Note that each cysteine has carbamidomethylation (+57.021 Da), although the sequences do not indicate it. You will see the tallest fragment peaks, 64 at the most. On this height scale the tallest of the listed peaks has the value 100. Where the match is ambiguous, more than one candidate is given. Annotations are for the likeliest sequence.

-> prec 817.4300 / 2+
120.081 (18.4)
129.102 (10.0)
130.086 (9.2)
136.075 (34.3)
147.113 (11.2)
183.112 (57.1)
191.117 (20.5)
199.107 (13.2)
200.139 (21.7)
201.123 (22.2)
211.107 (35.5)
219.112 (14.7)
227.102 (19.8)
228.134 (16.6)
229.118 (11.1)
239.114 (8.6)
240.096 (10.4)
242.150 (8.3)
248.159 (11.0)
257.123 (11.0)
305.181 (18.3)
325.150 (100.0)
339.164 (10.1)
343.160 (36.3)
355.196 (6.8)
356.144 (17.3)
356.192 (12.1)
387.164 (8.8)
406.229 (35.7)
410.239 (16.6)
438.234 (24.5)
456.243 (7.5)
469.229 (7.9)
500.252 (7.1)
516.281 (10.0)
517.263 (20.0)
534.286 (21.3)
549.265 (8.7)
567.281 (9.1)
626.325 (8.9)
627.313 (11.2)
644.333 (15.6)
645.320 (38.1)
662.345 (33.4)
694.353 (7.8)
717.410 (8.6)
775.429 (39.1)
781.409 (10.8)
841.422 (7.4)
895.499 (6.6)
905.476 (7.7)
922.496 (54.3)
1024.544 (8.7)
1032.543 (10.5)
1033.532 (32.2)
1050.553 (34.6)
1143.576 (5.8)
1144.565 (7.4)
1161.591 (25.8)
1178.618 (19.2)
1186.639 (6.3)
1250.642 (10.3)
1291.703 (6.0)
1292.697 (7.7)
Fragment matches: y1 +K (147.113), y2 +T (248.159), y3 +G (305.181), y4 +T (406.229), y5 +Q (534.286), y6 +Q (662.345), y7 +I (775.429), y8 +F (922.496), y9 +Q (1050.553), y10 +Q (1178.618), y11 +L (1291.703), b2 +Q(deam)V (229.118), b3 +N (343.160), b4 +L (456.243), y1-H2O (129.102), y1-NH3 (130.086), y5-H2O (516.281), y5-NH3 (517.263), y6-H2O (644.333), y6-NH3 (645.320), y8-NH3 (905.476), y9-H2O (1032.543), y9-NH3 (1033.532), y10-NH3 (1161.591), b2-H2O (211.107), b3-H2O (325.150), b4-H2O (438.234), b5-NH3 (567.281), b6-H2O (694.353), b7-H2O (841.422), a2 (201.123), int NL-CO (200.139), int NL (228.134), int LQ (242.150), int QQ (257.123), int NLQ (356.192), imm. F (120.081), y11 13C (1292.697)
Interpretation: Q(deam)VNLQQFIQQTGTK, probability 90%; else QVN(deam)LQQFIQQTGTK, probability 10%
PTMs: deamidation on Q1; Formula: C71H116N20O24; Precursor mass error: -1.0 ppm; From protein: Ras association domain-containing protein 8 (RASSF8, Q8NHQ8); Residues: 346-359; Order taken from the database: Q1-V2

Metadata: Organism of origin: Homo sapiens. Cleaved with trypsin. Precursor fragmentation: HCD.